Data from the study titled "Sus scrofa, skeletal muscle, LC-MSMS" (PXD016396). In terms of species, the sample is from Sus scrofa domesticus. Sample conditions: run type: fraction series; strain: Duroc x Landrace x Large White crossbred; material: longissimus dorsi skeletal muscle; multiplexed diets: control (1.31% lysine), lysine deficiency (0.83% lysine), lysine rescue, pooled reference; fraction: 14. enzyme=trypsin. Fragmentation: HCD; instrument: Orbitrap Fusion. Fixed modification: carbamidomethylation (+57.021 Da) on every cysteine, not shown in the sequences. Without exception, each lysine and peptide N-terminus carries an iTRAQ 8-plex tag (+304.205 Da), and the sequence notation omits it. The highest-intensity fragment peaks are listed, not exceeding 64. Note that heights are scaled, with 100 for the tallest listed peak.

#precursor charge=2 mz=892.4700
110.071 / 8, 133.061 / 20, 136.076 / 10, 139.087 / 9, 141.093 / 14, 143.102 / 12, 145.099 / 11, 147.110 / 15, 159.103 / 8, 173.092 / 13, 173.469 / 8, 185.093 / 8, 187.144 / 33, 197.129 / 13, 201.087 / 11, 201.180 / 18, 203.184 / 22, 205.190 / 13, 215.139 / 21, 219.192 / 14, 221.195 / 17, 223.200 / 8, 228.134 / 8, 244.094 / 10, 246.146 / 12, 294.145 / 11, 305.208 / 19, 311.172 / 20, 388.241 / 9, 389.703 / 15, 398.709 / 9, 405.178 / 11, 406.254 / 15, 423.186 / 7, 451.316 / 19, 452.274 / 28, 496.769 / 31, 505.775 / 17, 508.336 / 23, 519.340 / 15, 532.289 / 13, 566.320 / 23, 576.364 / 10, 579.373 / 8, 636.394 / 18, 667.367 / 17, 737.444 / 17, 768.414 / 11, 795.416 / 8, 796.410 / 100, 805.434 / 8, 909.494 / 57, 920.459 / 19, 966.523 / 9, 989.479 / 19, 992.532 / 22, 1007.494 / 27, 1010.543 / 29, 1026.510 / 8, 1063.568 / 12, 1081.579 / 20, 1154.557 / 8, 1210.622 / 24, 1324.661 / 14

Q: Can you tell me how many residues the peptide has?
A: The peptide has 13 residues.

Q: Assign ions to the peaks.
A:
133.061	y1
228.134	y2-18
246.146	y2
566.320	b2
667.367	b3
768.414	a4
796.410	b4
909.494	b5
992.532	b6-18
1010.543	b6
1063.568	b7-18
1081.579	b7
1210.622	b8
1324.661	b9

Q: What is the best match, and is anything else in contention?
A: FNTEITAENLTIN (prob. 0.99)